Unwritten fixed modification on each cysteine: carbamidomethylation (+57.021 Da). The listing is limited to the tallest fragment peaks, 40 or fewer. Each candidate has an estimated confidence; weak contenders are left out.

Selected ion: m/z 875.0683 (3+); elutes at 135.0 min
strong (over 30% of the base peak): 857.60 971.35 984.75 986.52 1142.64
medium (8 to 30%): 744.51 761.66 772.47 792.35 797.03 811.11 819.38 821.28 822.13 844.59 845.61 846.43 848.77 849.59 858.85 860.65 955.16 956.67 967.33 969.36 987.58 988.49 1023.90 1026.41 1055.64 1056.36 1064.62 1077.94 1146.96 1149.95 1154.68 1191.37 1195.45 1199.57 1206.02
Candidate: NVIIEDCYFGPSELPEMGSWNR(+10.01)
Assignment confidence: toss-up
Neutral mass: 2622.183 Da
Peaks accounted for:
  986.52 y8
  844.59 b7
  1154.68 b9
  987.58 y8 iso1

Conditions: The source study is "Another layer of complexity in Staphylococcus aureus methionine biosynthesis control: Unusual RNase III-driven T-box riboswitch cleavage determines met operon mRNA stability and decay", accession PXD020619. Taxonomy: Staphylococcus aureus subsp. aureus str. Newman. For digestion, trypsin was used. The fragmentation method was CID. The fragment scans are low resolution (about ±0.5 m/z).